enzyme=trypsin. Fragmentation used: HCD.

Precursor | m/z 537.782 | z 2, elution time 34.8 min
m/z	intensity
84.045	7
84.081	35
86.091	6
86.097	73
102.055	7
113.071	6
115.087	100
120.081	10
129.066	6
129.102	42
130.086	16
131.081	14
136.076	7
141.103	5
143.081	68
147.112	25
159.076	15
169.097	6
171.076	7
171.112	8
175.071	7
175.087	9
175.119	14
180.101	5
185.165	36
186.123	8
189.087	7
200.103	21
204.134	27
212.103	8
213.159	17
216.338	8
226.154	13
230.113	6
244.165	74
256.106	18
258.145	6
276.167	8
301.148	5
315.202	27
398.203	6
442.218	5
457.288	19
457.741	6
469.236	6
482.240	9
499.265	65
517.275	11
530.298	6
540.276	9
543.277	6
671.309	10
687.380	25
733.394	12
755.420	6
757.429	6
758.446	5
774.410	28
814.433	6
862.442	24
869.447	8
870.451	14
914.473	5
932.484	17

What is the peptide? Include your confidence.
1. AAGTSGLW[+15.9949]APK: probable, 90%

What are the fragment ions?
147.11 [y1]; 244.17 [y2]; 315.20 [y3]; 517.28 [y4]; 687.38 [y6]; 774.41 [y7]; 932.48 [y9]; 143.08 [b2]; 200.10 [b3]; 301.15 [b4]; 129.10 [y1-H2O]; 130.09 [y1-NH3]; 226.15 [y2-H2O]; 499.27 [y4-H2O]; 914.47 [y9-H2O]; 457.74 [y9-H2O²⁺]; 540.28 [b7-H2O]; 115.09 [a2]; 129.07 [int. AG]; 131.08 [int. GT-CO]; 141.10 [int. AP-CO]; 159.08 [int. GT]; 169.10 [int. AP]; 171.08 [int. TS-H2O]; 171.11 [int. GL]; 189.09 [int. TS]; 212.10 [int. AGT-H2O]; 230.11 [int. AGT]; 258.15 [int. SGL]; 84.08 [immonium K-NH3]; 86.10 [immonium L/I]

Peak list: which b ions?
b2, b3 and b4.

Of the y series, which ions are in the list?
y1, y2, y3, y4, y6, y7 and y9.

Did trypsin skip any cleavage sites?
The peptide contains none.